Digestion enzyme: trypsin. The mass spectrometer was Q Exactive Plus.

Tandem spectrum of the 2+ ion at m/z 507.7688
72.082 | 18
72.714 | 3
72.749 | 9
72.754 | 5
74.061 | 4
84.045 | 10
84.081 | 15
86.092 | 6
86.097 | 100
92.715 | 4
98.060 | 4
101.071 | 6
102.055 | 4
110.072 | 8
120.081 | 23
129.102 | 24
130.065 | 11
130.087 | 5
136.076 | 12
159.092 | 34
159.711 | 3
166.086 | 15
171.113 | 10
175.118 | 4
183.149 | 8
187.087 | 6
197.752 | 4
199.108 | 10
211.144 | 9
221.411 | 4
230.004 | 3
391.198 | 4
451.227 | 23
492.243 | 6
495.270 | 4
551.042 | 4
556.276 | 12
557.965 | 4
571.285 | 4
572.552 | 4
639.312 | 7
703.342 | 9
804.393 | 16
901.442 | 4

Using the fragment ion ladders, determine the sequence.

The precursor ion (m/z 507.7688, charge 2+) has a neutral mass of 1013.523 Da.

y series, C-terminal end first, starting from the mass of water plus a proton (19.018):
y1 166.086: +147.068 = F
y? 556.276: +390.190 = a gap, left open
y? 703.342: +147.066 = F
y? 804.393: +101.051 = T
y? 901.442: +97.049 = P
Step from the final y ion to the whole peptide (MH+): 113.09 = L/I

Sequence with mass gaps: LPTF{390.190}F. Mass does not tell L from I, so L stands for either.

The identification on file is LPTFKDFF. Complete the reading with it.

KDF accounts for the 390.190 gap (calc. 390.190).
Total: 1013.522 Da calculated, 1013.523 Da from the precursor.

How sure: very strong
Fragment assignments:
74.061  imm(T)
84.081  imm(K-NH3)
86.097  imm(L/I)
120.081  imm(F)
166.086  y1
171.113  internal PT-CO
183.149  a2
199.108  internal PT
211.144  b2
391.198  internal FKD
451.227  y7^2
492.243  internal TFKD
556.276  y4
703.342  y5
804.393  y6
901.442  y7